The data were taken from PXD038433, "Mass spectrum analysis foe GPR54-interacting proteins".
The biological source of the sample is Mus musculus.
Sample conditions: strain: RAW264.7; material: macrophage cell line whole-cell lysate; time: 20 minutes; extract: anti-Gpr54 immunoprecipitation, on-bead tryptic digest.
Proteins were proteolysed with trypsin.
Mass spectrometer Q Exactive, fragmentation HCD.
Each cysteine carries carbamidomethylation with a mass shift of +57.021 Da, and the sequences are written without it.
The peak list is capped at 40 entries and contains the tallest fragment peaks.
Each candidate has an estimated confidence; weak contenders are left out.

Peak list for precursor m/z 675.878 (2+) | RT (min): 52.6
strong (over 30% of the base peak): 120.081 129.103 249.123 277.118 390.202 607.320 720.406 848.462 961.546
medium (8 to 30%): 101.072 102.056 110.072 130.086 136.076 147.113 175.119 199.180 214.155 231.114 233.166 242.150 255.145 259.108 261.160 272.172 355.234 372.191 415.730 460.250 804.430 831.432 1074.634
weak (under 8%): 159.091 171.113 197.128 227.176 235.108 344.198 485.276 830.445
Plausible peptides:
#1 EFLIQIFSTPR, near certain
Modifications: none | Matched intensity: 84% | Bond coverage: 8 of 10 | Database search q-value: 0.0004 | Protein match: Ribosome biogenesis protein BRX1 homolog (Brix1, Q9DCA5)
Ions assigned: imm Q at 101.072, a1 at 102.056, imm F at 120.081, y1 at 175.119, int(LI-CO) at 199.180, int(IQ-CO) at 214.155, int(LI) at 227.176, int(FL-CO) at 233.166, int(FS) at 235.108, int(IQ) at 242.150, a2 at 249.123, y2-NH3 at 255.145, b2-H2O at 259.108, int(FL) at 261.160, y2 at 272.172, b2 at 277.118, int(LIQ) at 355.234, b3-H2O at 372.191, b3 at 390.202, y7-H2O^2 at 415.730, y4 at 460.250, b4-H2O at 485.276, y5 at 607.320, y6 at 720.406, y7-H2O at 830.445, y7-NH3 at 831.432, y7 at 848.462, y8 at 961.546, y9 at 1074.634